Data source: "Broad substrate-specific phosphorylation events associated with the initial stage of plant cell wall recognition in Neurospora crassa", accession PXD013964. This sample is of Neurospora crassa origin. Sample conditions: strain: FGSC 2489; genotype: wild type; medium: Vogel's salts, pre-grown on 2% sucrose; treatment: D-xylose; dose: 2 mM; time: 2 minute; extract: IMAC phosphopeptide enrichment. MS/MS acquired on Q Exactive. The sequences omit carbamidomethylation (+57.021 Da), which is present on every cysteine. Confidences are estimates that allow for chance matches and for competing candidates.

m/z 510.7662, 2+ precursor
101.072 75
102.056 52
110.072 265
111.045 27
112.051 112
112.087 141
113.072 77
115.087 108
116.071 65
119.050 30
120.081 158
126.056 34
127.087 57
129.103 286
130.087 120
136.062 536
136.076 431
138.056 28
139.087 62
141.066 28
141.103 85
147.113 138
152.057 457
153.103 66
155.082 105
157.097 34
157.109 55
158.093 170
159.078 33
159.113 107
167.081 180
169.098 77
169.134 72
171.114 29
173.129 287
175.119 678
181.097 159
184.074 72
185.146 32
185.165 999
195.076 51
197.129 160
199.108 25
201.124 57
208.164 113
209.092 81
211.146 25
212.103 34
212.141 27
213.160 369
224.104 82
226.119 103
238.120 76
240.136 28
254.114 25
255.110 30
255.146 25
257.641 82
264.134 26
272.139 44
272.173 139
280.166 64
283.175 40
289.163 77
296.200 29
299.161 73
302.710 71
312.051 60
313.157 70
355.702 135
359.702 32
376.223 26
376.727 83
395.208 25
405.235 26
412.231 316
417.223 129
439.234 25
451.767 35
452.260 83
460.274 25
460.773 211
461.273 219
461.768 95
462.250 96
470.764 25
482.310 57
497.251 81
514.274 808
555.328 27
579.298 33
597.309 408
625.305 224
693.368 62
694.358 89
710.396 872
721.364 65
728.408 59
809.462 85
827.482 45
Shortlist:
1. IVLT(+79.97)PQNR: 99%
Modifications: phosphorylation on T4; Calculated mass: 1019.5165 Da; Error: +1.3 ppm; Bond coverage: 5 of 7; Stretches of unproven order: I1-V2, L3-T4
Explained peaks: 101.07: Q immonium, 112.09: R-17 immonium, 157.11: y1-18, 158.09: y1-17, 175.12: y1, 185.17: a2, 213.16: b2, 257.64: y4^2, 272.14: y2-17, 289.16: y2, 299.16: y5-98^2, 355.70: y6-98^2, 405.24: y7-98^2, 417.22: y3, 497.25: y4-17, 514.27: y4, 597.31: y5-98, 710.40: y6-98, 809.46: y7-98